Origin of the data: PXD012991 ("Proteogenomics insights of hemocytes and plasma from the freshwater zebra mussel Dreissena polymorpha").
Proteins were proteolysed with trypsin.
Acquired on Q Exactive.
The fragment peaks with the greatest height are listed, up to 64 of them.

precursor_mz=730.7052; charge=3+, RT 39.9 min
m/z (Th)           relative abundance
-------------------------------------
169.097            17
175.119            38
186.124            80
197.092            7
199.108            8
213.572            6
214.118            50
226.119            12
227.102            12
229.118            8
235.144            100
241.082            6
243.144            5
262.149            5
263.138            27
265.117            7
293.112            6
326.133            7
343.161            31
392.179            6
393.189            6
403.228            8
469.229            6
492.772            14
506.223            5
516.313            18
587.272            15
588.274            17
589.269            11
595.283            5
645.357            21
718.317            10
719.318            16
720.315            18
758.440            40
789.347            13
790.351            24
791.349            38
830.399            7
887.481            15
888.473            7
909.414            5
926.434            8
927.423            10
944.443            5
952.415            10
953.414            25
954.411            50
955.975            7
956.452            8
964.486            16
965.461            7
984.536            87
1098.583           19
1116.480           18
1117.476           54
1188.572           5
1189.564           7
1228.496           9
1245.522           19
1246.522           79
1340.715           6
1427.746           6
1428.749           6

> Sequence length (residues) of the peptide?
It contains 18 residues.

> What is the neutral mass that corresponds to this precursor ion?
From (m/z − 1.00728) × 3 we get 2189.094 Da.

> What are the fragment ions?
175.119: y1
235.144: a2
263.138: b2
392.179: b3
403.228: y3
469.229: internal PELE
492.772: y8(2+)
516.313: y4
595.283: b10-NH3(2+)
645.357: y5
758.440: y6
887.481: y7
955.975: y16-NH3(2+)
964.486: y16(2+)
984.536: y8
1098.583: y9
1188.572: b10-H2O
1340.715: y11
1427.746: y12
1428.749: y12 M+1

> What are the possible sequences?
YVEENKSNKNPELEIIDR
Est. probability: 0.99
Likely co-fragmented peptide: NVEYYAMGHMSR (2+), giving b2 214.118, y2 262.149, b3 343.161, y3 393.189, b4 506.223, y5 587.272, y7 789.347, y8 952.415